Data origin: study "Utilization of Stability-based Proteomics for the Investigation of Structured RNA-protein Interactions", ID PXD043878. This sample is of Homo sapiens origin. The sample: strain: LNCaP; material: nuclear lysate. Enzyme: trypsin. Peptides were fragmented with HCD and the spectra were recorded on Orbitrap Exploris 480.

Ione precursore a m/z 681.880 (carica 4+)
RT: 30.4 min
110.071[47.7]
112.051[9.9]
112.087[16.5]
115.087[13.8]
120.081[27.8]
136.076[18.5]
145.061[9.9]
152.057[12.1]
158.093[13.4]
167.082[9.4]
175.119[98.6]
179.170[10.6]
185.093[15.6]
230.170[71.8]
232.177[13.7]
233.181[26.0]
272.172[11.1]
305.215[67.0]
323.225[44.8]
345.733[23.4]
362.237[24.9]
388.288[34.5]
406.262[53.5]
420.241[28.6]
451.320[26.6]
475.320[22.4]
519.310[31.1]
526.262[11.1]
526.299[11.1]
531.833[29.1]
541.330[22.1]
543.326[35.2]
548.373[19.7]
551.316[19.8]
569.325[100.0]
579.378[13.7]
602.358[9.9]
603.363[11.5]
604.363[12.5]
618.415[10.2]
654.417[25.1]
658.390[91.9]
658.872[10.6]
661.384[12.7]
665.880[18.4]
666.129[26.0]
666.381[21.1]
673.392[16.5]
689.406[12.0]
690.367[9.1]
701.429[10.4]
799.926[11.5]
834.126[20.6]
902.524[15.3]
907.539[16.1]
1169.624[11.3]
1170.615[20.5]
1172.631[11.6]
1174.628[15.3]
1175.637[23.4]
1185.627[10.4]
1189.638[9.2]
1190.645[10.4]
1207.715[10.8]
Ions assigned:
m/z 112.09: immonium R-NH3
m/z 158.09: y1-NH3+
m/z 175.12: y1+
m/z 305.22: cleaved tag
m/z 406.26: b1+
m/z 526.30: y5-NH3+
m/z 531.83: y7++
m/z 543.33: y5+
m/z 602.36: b3-NH3+
m/z 665.88: prec-CH4SO++++
m/z 666.13: prec-CH4SO++++ iso1
m/z 666.38: prec-CH4SO++++ iso2
m/z 673.39: y10++
m/z 690.37: b10++
m/z 701.43: b4-NH3+
Best hit: [+304.2071]-TGRVM[+15.9949]LGETNPADSK[+304.2071]PGTIR (prob. 90%)
Mods: a TMTpro tag on the N-terminus, oxidation on M5 and a TMTpro tag on K15
Formula: C103[13C]14H200N30[15N]4O37S
Calculated mass: 2723.4885 Da
Matched intensity: 29%
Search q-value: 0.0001